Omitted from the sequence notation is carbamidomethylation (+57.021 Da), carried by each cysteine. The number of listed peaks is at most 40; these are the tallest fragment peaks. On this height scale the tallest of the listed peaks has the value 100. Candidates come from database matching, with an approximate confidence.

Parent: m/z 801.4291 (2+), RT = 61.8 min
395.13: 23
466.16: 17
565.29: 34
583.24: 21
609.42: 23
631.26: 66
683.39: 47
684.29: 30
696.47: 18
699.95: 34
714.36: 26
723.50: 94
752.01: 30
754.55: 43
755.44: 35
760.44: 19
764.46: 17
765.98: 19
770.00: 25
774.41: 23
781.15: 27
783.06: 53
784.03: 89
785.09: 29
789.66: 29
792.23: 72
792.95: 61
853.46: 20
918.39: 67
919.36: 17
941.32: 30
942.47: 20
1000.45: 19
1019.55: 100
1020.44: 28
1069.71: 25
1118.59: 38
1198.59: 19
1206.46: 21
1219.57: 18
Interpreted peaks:
* 918.39 = y8
* 1019.55 = y9 +T
* 1118.59 = y10 +V
* 1219.57 = y11 +T
* 723.50 = y13²⁺ +PE
* 752.01 = y14²⁺ +G
* 583.24 = b6
* 466.16 = b5-H2O
* 565.29 = b6-H2O
* 792.23 = p-H2O²⁺
* 919.36 = y8 iso1
* 1020.44 = y9 iso1
Call: VGPETVTDPAFLVTR
ID confidence: 0.90
PTMs: none
Mass error: -1.5 ppm
Explained intensity: 38%
Backbone bonds with an ion: 6 of 14
Precursor neutral mass: 1600.844 Da
Residues whose order the peaks leave open: P3-E4, D8-R15

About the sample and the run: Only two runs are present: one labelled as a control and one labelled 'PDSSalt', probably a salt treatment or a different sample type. The protein sample was treated with trypsin for digestion. For these spectra the fragmentation method was CID. Fragment m/z values are accurate only to about 0.5.